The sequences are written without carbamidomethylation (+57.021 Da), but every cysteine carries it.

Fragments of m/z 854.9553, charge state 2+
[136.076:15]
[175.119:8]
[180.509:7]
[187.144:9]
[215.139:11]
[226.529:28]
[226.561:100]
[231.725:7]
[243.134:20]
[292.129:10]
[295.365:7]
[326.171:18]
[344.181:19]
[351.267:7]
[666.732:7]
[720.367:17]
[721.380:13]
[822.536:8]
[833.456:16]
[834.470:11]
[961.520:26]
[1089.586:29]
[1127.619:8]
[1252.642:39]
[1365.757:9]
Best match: LETIYQQIAQQAFR, 0.99
Modifications: none; Elemental formula: C77H121N21O23; Monoisotopic mass: 1707.8944 Da; Error: +1.0 ppm; Explained intensity: 47%; Backbone bonds with an ion: 7 of 13; Precursor neutral mass: 1707.896 Da; Stretches of unproven order: L1-E2, I8-F13
Interpreted peaks:
[136.076:15] imm Y
[175.119:8] y1
[180.509:7] none
[187.144:9] none
[215.139:11] a2
[226.529:28] none
[226.561:100] none
[231.725:7] none
[243.134:20] b2
[292.129:10] int. YQ
[295.365:7] none
[326.171:18] b3-H2O
[344.181:19] b3
[351.267:7] none
[666.732:7] none
[720.367:17] none
[721.380:13] none
[822.536:8] none
[833.456:16] y7
[834.470:11] none
[961.520:26] y8
[1089.586:29] y9
[1127.619:8] none
[1252.642:39] y10
[1365.757:9] none

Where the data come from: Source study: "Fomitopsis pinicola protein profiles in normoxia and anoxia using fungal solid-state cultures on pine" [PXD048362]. The sample was taken from Fomitopsis pinicola. Proteins were proteolysed with trypsin. Acquisition was done on Orbitrap Exploris 480.